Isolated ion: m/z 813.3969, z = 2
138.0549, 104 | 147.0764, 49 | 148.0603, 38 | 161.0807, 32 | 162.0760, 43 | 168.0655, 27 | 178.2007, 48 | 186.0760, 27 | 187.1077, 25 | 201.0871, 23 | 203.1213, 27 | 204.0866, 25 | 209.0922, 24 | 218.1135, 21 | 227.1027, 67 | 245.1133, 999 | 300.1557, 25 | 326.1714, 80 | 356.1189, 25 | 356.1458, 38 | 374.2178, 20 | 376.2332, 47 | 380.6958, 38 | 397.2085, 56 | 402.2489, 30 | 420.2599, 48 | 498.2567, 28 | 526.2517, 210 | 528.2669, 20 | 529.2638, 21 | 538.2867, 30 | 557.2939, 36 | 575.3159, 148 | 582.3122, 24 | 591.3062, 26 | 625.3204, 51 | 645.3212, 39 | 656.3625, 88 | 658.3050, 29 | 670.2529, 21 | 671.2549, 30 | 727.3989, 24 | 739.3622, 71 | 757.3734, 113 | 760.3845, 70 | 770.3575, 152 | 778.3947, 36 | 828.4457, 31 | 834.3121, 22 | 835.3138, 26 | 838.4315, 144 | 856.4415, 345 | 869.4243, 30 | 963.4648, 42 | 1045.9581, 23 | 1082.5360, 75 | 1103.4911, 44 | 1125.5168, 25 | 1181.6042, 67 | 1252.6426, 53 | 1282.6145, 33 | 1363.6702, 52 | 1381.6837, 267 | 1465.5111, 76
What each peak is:
- 148.0603: y(1) +E
- 245.1133: y(2) +P
- 770.3575: y(7)
- 869.4243: y(8) +V
- 201.0871: b(2) +EA
- 529.2638: b(5) +KEA
- 658.3050: b(6) +E
- 757.3734: b(7) +V
- 856.4415: b(8) +V
- 1082.5360: b(10) +PE
- 1181.6042: b(11) +V
- 591.3062: b(11)^2
- 1252.6426: b(12) +A
- 1381.6837: b(13) +E
- 227.1027: y(2)-18
- 356.1458: y(3)-18
- 526.2517: y(5)-18
- 739.3622: b(7)-18
- 838.4315: b(8)-18
- 1363.6702: b(13)-18
- 828.4457: a(8)
- 300.1557: int AEV
- 326.1714: int VPE
- 397.2085: int PEVA
Potential peptides:
1. EAKEAEVVPEVAEPE (near certain)
Modified residues: none
Molecular formula: C70H112N16O28
Explained intensity: 65%
Precursor neutral mass: 1624.779 Da
Order not shown by the fragments: E1-A2, K3-A5, P9-E10

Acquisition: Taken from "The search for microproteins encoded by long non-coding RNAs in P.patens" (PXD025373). Sample origin: Physcomitrium patens. Recorded for this sample: material: gametophore; extract: endogenous peptides. Take into account that no protease digestion was applied to these peptides. MS/MS on Q Exactive HF, fragmentation by HCD.